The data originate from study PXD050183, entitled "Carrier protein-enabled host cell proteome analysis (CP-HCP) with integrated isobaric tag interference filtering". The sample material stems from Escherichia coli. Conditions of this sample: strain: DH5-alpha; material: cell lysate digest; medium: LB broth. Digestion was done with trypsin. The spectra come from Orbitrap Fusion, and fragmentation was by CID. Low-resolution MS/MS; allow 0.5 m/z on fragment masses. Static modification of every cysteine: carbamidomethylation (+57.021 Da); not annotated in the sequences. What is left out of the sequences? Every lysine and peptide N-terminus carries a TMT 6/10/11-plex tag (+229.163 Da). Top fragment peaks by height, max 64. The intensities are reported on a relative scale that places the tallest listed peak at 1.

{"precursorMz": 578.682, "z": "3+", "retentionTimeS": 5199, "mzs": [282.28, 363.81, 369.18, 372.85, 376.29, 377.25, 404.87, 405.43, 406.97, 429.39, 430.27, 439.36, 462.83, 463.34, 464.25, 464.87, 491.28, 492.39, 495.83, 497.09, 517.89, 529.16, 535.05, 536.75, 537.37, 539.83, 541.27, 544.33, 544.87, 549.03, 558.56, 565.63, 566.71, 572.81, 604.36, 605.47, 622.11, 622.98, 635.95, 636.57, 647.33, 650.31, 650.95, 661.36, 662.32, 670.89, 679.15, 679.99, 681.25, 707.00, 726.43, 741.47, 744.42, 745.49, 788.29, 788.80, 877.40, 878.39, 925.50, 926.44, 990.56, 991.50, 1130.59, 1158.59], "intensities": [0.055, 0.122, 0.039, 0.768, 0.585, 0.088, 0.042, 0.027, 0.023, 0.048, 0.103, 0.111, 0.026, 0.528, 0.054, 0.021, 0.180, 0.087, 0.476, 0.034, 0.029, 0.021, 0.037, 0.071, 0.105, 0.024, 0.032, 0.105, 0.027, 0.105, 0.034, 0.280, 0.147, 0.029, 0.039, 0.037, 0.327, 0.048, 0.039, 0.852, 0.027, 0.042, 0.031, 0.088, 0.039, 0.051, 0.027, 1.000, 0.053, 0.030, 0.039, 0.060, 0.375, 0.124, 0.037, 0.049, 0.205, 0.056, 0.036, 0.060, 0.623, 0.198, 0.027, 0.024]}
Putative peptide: NIADSFLPALSK [almost certain]
Mods: only the fixed ones | Elemental formula: C74[13C]8H134N16[15N]2O22 | Cleavages seen: 6 of 11 | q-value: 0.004 | Source protein: Gamma-glutamyl phosphate reductase (proA, P07004) | Protein's organism: Escherichia coli | Residues whose order the peaks leave open: N1-F6
Annotation:
m/z 372.85: y5^2+
m/z 376.29: y1
m/z 377.25: y1 iso1
m/z 430.27: b6-H2O^2+
m/z 439.36: b6^2+ or b2-H2O
m/z 463.34: y2
m/z 464.25: y2 iso1
m/z 495.83: b7^2+
m/z 537.37: y8-H2O^2+
m/z 544.33: b8^2+
m/z 636.57: b10^2+
m/z 670.89: b11-H2O^2+
m/z 679.99: b11^2+
m/z 744.42: y5
m/z 745.49: y5 iso1
m/z 877.40: b6
m/z 878.39: b6 iso1
m/z 990.56: b7
m/z 991.50: b7 iso1
m/z 1158.59: b9